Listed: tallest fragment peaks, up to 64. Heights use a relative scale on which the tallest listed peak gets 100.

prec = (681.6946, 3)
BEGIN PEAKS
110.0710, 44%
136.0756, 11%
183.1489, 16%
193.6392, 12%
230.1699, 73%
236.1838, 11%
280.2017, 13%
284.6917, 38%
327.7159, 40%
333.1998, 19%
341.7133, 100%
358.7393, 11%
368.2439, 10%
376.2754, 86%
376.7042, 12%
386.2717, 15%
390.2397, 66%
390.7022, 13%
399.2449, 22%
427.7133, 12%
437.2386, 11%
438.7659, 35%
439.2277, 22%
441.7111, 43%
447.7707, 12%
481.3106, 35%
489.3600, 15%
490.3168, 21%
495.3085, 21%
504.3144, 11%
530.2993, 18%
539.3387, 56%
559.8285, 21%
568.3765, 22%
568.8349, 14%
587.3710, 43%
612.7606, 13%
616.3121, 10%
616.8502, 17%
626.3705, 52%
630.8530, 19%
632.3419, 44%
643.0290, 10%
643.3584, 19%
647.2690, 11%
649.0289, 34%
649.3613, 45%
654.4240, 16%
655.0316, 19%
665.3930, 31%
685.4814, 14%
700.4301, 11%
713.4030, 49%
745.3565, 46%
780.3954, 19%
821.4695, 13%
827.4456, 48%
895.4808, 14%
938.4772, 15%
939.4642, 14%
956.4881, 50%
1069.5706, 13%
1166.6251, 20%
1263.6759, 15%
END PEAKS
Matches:
  (tmt)-RLS(ph)NPPIENSSYK(tmt) [0.99]
Mods: a TMT 6/10/11-plex tag on the N-terminus, phosphorylation on S3 and a TMT 6/10/11-plex tag on K13
Calculated mass: 2042.0604 Da
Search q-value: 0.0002
Source protein: MORC family CW-type zinc finger 3 (Morc3, A0A096MIX0)
Residues: 560-572
Protein's organism: Rattus norvegicus
Measured neutral mass: 2042.062 Da
Peaks accounted for: Imm-Y 136.0756; b1^2 193.6392; tag ion 230.1699; b3-H3PO4^2 284.6917; b4-H3PO4^2 341.7133; y1 376.2754; b1 386.2717; b5-H3PO4^2 390.2397; b4^2 390.7022; PPIE internal 437.2386; b6-H3PO4^2 438.7659; b5^2 439.2277; b7-H3PO4^2 495.3085; y2 539.3387; b8-H3PO4^2 559.8285; b3-H3PO4 568.3765; b9-H3PO4^2 616.8502; y3 626.3705; y9^2 632.3419; prec-H3PO4^3 649.0289; prec-H3PO4^3 iso1 649.3613; y4 713.4030; b4 780.3954; y5 827.4456; y6-H2O 938.4772; y6-NH3 939.4642; y6 956.4881; y7 1069.5706; y8 1166.6251; y9 1263.6759

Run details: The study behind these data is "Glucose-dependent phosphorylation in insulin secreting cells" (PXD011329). In terms of species, the sample is from Rattus norvegicus. The study asks how glucose stimulation changes protein phosphorylation and kinase activity over time in insulin-secreting rat beta-cells. INS-1E cells were exposed to high glucose (16.7 mM) or kept at low glucose (2.5 mM) for 5, 30 and 60 min. Samples were TMT10plex-multiplexed, so each run holds several conditions, and both phospho-enriched and non-enriched fractions were analysed. Recorded for this sample: strain: INS-1E; material: cell lysate; medium: Krebs-Ringer bicarbonate HEPES buffer; extract: TiO2 phosphopeptide-enriched; multiplexed conditions: high glucose 16.7 mM and low glucose 2.5 mM at 5, 30 and 60 min. Enzymatic digestion was performed using trypsin. The experiment used LTQ Orbitrap Elite as its mass spectrometer.